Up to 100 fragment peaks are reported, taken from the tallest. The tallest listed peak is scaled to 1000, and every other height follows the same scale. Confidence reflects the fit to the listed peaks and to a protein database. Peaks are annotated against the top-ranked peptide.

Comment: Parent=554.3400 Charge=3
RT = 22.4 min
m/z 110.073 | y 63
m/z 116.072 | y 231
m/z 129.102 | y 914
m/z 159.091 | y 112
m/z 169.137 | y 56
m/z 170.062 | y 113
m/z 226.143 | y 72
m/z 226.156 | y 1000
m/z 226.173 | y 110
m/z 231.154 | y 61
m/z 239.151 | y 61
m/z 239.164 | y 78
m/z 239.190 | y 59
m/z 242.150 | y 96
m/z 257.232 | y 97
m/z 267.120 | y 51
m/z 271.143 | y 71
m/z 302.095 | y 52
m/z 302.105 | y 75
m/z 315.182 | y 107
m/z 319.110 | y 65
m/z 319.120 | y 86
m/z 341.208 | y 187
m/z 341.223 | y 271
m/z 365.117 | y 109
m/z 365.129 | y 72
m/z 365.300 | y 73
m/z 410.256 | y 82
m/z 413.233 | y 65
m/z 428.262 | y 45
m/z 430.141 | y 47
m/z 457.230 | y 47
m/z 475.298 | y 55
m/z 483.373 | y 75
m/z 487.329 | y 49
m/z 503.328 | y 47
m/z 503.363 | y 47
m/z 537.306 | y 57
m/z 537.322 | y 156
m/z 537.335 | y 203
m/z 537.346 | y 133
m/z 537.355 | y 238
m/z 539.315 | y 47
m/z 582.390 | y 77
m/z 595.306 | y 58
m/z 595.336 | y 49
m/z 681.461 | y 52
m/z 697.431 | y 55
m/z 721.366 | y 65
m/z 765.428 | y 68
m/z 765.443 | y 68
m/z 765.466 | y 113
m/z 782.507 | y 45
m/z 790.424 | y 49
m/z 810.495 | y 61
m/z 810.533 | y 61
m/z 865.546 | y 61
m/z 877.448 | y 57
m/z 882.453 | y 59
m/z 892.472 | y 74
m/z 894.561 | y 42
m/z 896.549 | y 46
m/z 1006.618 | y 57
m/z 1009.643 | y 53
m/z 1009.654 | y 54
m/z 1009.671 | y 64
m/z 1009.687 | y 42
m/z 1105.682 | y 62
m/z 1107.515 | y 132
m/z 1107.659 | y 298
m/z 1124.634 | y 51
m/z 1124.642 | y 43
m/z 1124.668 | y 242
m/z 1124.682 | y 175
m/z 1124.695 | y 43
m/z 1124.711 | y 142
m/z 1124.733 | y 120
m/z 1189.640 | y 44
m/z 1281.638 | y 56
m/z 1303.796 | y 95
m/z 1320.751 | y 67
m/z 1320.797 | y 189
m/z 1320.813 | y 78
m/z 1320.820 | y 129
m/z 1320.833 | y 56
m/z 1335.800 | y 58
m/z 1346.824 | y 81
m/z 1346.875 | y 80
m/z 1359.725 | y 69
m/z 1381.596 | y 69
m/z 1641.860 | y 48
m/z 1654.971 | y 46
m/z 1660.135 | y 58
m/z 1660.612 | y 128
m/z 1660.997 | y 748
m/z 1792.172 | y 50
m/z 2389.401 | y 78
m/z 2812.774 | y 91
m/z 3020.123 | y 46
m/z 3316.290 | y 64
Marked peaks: y1 +P = 116.07 | y3 +PK = 341.22 | y5 +PV = 537.34 | y7 +LD = 765.44 | y10 +LQV = 1105.68 | y12 +IK = 1346.82 | b2 +WK = 315.18 | b3 +I = 428.26 | b8 = 1009.65 | b9 +D = 1124.68 | b11 +PV = 1320.80 | y2-H2O = 226.16 | b3-H2O = 410.26 | b9-NH3 = 1107.66 | b11-NH3 = 1303.80 | immonium W = 159.09
Top hit: WKIKLQVLDPVPKP
Est. probability: 99%
Mods: none
Elemental formula: C81H133N19O18
Matched intensity: 28%
Backbone bonds with an ion: 8 of 13
Precursor neutral mass: 1659.998 Da

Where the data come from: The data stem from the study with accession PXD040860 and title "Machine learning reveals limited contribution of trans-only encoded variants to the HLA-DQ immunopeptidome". Biological source: Homo sapiens. Experimental condition: run type: fraction series; strain: IHW09090; material: HLA-homozygous B lymphoblastoid cells; medium: RPMI with 15% fetal bovine serum and sodium pyruvate; extract: HLA-DQ-bound peptides (SPVL3 antibody affinity eluate); fraction: RP-HPLC fraction 23. Digestion: none; peptides measured without protease treatment. Instrument used: TripleTOF 5600.